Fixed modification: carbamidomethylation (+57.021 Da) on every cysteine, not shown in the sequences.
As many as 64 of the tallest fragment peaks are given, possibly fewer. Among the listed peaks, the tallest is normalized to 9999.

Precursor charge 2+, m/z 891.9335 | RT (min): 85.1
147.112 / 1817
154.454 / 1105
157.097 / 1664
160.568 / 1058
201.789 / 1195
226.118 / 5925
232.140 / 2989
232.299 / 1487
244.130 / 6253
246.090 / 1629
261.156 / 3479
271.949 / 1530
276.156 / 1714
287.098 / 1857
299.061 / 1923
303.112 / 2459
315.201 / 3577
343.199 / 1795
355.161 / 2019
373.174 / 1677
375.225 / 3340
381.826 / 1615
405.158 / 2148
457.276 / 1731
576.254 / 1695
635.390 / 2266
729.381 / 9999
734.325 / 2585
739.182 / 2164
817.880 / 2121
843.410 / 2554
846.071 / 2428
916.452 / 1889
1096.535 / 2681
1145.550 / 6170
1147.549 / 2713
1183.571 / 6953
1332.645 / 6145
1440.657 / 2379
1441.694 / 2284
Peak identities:
y1 147.112
y2 276.156
y3 375.225
y10 1096.535
y11 1183.571
y13 1440.657
b3 244.130
b4 343.199
b3-18 226.118
a4 315.201
int. SGVE 373.174
Assignment: VSGVEQSGAEGM(ox)FIVEK, probability 90%
Calculated mass: 1781.8506 Da
Precursor mass error: +1.1 ppm
Share of listed intensity explained: 34%
Source protein: DUF4097 domain-containing protein (Bd2093, Q6MLC0)
Residues: 59-75
Taxon: Bdellovibrio bacteriovorus
Order not shown by the fragments: V1-G3, E5-Q6, G8-I14

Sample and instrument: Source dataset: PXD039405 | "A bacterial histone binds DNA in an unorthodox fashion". Recorded for this sample: organism: Bdellovibrio bacteriovorus; material: cells; extract: whole cell extract; method: Q Exactive, HCD, 120 min gradient. The digest was prepared with trypsin. MS2 fragmentation method: HCD.